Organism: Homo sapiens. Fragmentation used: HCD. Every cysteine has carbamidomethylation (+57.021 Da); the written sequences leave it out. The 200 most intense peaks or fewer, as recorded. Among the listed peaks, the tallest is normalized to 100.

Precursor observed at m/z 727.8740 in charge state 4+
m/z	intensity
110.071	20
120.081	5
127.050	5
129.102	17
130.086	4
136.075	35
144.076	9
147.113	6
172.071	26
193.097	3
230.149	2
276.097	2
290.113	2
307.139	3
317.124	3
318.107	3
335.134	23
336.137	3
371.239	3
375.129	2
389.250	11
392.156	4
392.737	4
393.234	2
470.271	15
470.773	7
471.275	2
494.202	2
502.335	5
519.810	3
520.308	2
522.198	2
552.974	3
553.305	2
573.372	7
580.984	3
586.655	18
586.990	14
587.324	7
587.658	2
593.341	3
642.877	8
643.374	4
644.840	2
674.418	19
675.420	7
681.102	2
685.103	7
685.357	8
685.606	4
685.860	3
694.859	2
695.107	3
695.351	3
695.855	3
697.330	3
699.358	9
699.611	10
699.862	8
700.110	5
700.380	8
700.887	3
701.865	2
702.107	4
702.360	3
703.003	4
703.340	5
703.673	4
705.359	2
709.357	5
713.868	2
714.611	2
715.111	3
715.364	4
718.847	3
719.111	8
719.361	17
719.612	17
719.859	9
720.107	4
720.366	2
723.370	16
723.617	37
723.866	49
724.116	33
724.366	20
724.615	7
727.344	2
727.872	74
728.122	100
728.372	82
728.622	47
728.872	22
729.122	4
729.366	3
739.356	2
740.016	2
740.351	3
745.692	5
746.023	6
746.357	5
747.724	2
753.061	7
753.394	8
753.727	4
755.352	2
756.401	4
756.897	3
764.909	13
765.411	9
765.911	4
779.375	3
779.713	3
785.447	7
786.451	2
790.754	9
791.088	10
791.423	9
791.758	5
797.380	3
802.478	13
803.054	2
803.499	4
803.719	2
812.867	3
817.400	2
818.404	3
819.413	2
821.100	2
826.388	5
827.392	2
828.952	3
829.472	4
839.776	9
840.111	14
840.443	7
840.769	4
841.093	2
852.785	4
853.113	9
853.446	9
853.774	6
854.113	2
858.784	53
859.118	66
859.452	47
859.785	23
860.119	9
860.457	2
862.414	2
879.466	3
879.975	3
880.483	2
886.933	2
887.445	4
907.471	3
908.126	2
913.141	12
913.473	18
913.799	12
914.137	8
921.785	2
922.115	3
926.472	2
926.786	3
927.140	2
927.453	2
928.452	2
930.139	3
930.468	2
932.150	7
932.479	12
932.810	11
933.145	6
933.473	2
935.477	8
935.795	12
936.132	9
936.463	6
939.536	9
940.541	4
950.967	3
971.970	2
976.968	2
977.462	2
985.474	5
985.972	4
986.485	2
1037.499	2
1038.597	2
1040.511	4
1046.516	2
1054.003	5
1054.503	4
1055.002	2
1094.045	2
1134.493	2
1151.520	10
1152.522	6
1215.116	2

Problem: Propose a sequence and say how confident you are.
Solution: NGYGFINRNDTKEDVFVHQTAIKKN
Est. probability: 99%

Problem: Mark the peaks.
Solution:
- y3, 389.250
- y4, 502.335
- y5, 573.372
- y6, 674.418
- y7, 802.478
- y8, 939.536
- y8(2+), 470.271
- y9, 1038.597
- y9(2+), 519.810
- y10(2+), 593.341
- y11(2+), 642.877
- y13(2+), 764.909
- y14(2+), 828.952
- y14(3+), 552.974
- y15(3+), 586.655
- y19(3+), 753.061
- y20(3+), 790.754
- y21(3+), 839.776
- y22(3+), 858.784
- y23(3+), 913.141
- y23(4+), 685.103
- y24(3+), 932.150
- y24(4+), 699.358
- b2, 172.071
- b3, 335.134
- b4, 392.156
- b10, 1151.520
- b13(2+), 755.352
- b14(2+), 812.867
- b17(2+), 985.474
- b18(2+), 1054.003
- b18(3+), 703.003
- b19(3+), 745.692
- b20(3+), 779.375
- b21(3+), 803.054
- y3-H2O, 371.239
- y7-NH3, 785.447
- y7-H2O(2+), 392.737
- y13-NH3(2+), 756.401
- b3-H2O, 317.124
- b3-NH3, 318.107
- b4-NH3, 375.129
- b5-NH3, 522.198
- b10-NH3, 1134.493
- b17-NH3(2+), 976.968
- a2, 144.076
- a3, 307.139
- precursor-H2O(4+), 723.370
- precursor-NH3(4+), 723.617
- precursor(4+), 727.872
- TK internal, 230.149
- Imm-H, 110.071
- Imm-F, 120.081
- Imm-Y, 136.075
- b3 13C, 336.137
- y8(2+) 13C, 470.773
- y8(2+) 13C2, 471.275
- y9(2+) 13C, 520.308
- y14(3+) 13C, 553.305
- y15(3+) 13C, 586.990
- y15(3+) 13C2, 587.324
- y15(3+) 13C3, 587.658
- y11(2+) 13C, 643.374
- y6 13C, 675.420
- y23(4+) 13C, 685.357
- y23(4+) 13C2, 685.606
- y23(4+) 13C3, 685.860
- y24(4+) 13C, 699.611
- y24(4+) 13C2, 699.862
- y24(4+) 13C3, 700.110
- b18(3+) 13C, 703.340
- b18(3+) 13C2, 703.673
- precursor-NH3(4+) 13C, 723.866
- precursor-NH3(4+) 13C2, 724.116
- precursor-NH3(4+) 13C3, 724.366
- precursor(4+) 13C, 728.122
- precursor(4+) 13C2, 728.372
- precursor(4+) 13C3, 728.622
- b19(3+) 13C, 746.023
- b19(3+) 13C2, 746.357
- y19(3+) 13C, 753.394
- y19(3+) 13C2, 753.727
- y13-NH3(2+) 13C, 756.897
- y13(2+) 13C, 765.411
- y13(2+) 13C2, 765.911
- b20(3+) 13C, 779.713
- y7-NH3 13C, 786.451
- y20(3+) 13C, 791.088
- y20(3+) 13C2, 791.423
- y20(3+) 13C3, 791.758
- y21(3+) 13C, 840.111
- y21(3+) 13C2, 840.443
- y22(3+) 13C, 859.118
- y22(3+) 13C2, 859.452
- y22(3+) 13C3, 859.785
- y23(3+) 13C, 913.473
- y24(3+) 13C, 932.479
- y24(3+) 13C2, 932.810
- y24(3+) 13C3, 933.145
- y8 13C, 940.541
- b17-NH3(2+) 13C, 977.462
- b17(2+) 13C, 985.972
- b18(2+) 13C, 1054.503
- b18(2+) 13C2, 1055.002
- b10 13C, 1152.522